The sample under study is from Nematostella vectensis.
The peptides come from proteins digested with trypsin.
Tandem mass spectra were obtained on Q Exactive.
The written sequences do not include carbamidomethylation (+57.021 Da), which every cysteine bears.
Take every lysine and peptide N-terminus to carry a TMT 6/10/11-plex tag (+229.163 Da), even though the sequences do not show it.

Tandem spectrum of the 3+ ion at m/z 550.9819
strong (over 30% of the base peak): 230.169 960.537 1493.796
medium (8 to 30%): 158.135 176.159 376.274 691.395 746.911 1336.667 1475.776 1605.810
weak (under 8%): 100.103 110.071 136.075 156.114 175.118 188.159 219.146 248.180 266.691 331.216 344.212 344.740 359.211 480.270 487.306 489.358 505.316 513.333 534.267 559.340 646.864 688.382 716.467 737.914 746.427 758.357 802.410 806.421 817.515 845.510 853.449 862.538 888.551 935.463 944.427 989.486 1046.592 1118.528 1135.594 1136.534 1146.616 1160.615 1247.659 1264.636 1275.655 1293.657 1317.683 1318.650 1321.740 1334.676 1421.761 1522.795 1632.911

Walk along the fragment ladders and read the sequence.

The precursor appears at m/z 550.9819 with charge 3+; its neutral mass is 1649.924 Da.

y ladder as read from the C-terminus, with water plus a proton (19.018) as the base:
y1 376.274: +357.256 = K(+229.16)
y2 505.316: +129.042 = E
y3 691.395: +186.079 = W
y4 806.421: +115.026 = D
y5 935.463: +129.042 = E
Last y ion to MH+: 715.47 = perhaps E + K(+229.16), after taking off the terminal +229.16 (order unknown)

b series from the N-terminal end, starting value H+ (1.007):
b1 359.211: +358.204 = E with the terminal +229.16
b2 716.467: +357.256 = K(+229.16)
b3 845.510: +129.043 = E
b4 960.537: +115.027 = D
b5 1146.616: +186.079 = W
b6 1275.655: +129.039 = E
MH+ less water exceeds the last b ion by 357.27, corresponding to K(+229.16)

The matched peptide reads EKEDWEK and has a calculated mass of 1649.923 Da.

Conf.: 99%
Fragment assignments:
230.169: tag ion
331.216: a(1)
359.211: b(1)
376.274: y(1)
487.306: y(2)-H2O
505.316: y(2)
646.864: y(6)^2+
691.395: y(3)
716.467: b(2)
806.421: y(4)
817.515: a(3)
845.510: b(3)
935.463: y(5)
960.537: b(4)
1146.616: b(5)
1247.659: a(6)
1275.655: b(6)